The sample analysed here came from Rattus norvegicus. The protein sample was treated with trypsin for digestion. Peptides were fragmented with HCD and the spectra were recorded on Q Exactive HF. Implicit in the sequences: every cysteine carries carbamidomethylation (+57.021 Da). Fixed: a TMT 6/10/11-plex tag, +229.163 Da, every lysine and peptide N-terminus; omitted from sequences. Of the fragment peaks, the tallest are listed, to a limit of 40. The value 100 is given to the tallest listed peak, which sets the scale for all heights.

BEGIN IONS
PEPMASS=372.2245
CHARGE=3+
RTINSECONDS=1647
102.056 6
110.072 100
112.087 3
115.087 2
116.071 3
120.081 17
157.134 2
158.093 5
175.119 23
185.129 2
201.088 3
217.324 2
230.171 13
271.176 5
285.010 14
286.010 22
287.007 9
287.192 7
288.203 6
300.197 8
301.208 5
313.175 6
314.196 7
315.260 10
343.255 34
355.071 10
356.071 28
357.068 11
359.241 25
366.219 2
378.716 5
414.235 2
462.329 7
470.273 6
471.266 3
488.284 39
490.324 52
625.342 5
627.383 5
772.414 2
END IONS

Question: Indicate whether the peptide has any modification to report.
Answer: No, nothing to report.

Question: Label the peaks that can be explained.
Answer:
| m/z | ion |
|---|---|
| 175.119 | y1 +R |
| 288.203 | y2 +L |
| 359.241 | y3 +A |
| 488.284 | y4 +E |
| 625.342 | y5 +H |
| 313.175 | y5²⁺ |
| 772.414 | y6 +F |
| 343.255 | b1 +I |
| 490.324 | b2 +F |
| 627.383 | b3 +H |
| 314.196 | b3²⁺ |
| 378.716 | b4²⁺ +E |
| 414.235 | b5²⁺ +A |
| 158.093 | y1-NH3 |
| 271.176 | y2-NH3 |
| 470.273 | y4-H2O |
| 315.260 | a1 |
| 462.329 | a2 |
| 366.219 | prec-H2O³⁺ |
| 157.134 | int(AL-CO) |
| 185.129 | int(AL) |
| 201.088 | int(EA) |
| 102.056 | immonium E |
| 110.072 | immonium H |
| 112.087 | immonium R-NH3 |
| 120.081 | immonium F |
| 230.171 | intact tag |

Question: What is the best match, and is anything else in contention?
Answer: {"IFHEALR": "confident"}